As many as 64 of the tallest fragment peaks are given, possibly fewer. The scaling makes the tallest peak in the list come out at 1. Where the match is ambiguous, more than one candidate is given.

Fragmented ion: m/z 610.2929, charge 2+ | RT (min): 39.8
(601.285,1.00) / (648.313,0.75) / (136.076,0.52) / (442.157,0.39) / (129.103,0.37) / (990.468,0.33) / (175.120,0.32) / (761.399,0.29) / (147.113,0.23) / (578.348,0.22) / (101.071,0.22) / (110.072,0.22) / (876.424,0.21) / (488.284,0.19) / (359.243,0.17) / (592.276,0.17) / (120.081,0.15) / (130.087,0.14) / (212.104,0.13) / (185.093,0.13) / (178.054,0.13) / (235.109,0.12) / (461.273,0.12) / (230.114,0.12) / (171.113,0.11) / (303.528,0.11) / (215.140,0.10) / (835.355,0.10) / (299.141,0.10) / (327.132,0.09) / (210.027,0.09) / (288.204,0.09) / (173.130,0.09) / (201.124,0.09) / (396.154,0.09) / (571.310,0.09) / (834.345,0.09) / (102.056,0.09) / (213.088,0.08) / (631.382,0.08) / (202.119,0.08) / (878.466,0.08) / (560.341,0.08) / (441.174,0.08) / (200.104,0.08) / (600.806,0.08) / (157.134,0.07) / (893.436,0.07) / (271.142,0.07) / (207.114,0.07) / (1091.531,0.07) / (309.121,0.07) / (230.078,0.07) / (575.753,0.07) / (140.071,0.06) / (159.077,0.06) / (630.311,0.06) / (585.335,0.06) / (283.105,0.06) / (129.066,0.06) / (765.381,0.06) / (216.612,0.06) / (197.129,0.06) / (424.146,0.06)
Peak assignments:
175.12,y1
288.20,y2
359.24,y3
488.28,y4
648.31,y5
761.40,y6
876.42,y7
990.47,y8
1091.53,y9
230.11,b2
630.31,y5-18
212.10,b2-18
213.09,b2-17
327.13,b3-17
441.17,b4-18
442.16,b4-17
101.07,a1
202.12,a2
601.29,precursor-18^2+
230.08,internal ND
102.06,imm E
Candidate: QTNDIC[Carbamidomethyl]EALR
Reliability: high, 99%
Elemental formula: C48H82N16O19S
Matched intensity: 49%
From protein: Glycerol kinase (glpK, A0ABT6TGL5)
Protein positions: 107-116
Observed mass: 1218.571 Da
Order taken from the database: none

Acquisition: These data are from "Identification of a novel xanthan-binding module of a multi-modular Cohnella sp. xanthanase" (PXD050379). Organism of origin: Cohnella sp. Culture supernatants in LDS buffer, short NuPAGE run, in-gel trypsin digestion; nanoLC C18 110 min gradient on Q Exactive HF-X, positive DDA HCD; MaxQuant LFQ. Recorded for this sample: strain: 56 VKM B-36720; genome: JAZDQE000000000; material: culture supernatant (secretome); extract: in-gel tryptic digest. Enzyme: trypsin. Frag. method: HCD.